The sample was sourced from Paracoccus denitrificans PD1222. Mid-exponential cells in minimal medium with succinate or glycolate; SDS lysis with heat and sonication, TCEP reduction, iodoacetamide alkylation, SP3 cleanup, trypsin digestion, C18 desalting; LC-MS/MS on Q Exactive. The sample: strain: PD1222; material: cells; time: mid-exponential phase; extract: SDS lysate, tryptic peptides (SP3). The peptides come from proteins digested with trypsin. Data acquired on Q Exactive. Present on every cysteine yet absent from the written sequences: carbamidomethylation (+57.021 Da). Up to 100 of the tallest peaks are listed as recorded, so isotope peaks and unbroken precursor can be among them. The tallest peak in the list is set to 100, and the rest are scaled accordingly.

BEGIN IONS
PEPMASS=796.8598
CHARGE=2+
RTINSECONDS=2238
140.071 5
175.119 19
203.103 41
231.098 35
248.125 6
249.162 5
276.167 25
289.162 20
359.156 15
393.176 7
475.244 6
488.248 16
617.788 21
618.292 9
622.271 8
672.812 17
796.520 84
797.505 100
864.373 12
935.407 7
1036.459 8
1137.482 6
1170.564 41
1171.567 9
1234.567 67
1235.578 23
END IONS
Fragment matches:
mz,ion
175.119,y1
203.103,a2
231.098,b2
289.162,y3
359.156,b3
475.244,y4
617.788,y11++
618.292,y11++ isotope
622.271,y5
672.812,y12-H2O++
864.373,y7
935.407,y8
1036.459,y9
1170.564,y11-CH4SO
1171.567,y11-CH4SO isotope
1234.567,y11
1235.578,y11 isotope
Peptide: TEQPTTANQM[Oxidation]WGGR, 0.99
Elemental formula: C65H101N21O24S
Calculated mass: 1591.7049 Da
Intensity explained: 58%
Bond coverage: 9 of 13
Protein: Argininosuccinate lyase (argH, A1B3M0)
Residues the ladder does not order: T1-E2, P4-T5, N8-Q9